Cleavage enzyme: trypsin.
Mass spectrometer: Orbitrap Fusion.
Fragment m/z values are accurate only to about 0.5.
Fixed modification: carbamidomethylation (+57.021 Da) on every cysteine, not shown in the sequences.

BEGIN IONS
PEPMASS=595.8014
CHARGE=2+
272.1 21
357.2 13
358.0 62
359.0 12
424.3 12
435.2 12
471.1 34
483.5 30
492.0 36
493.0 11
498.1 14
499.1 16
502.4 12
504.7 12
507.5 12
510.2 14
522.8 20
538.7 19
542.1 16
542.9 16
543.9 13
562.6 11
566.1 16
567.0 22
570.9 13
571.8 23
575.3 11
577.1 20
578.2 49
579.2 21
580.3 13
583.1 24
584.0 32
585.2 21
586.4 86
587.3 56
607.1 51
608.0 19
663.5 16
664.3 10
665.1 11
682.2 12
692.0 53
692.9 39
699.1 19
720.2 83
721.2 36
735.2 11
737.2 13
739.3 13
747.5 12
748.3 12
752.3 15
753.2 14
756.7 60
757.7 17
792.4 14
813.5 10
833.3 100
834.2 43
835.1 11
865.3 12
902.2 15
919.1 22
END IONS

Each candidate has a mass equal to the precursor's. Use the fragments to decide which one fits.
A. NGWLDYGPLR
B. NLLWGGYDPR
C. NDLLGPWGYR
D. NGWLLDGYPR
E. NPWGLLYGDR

Option D. b and y ions matched in the spectrum: 7 for A, 6 for B, 3 for C, 14 for D and 2 for E.

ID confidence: high, 99%
Annotated peaks: 833.3 y7; 586.4 parent-H2O^2; 720.2 y6; 358.0 b3; 607.1 y5; 834.2 y7 M+1; 492.0 y4; 721.2 y6 M+1; 471.1 b4; 584.0 b5; 919.1 b8; 272.1 y2; 538.7 y9^2; 608.0 y5 M+1; 699.1 b6; 566.1 b5-H2O; 902.2 b8-NH3; 510.2 y8^2; 682.2 b6-NH3; 359.0 b3 M+1; 435.2 y3; 493.0 y4 M+1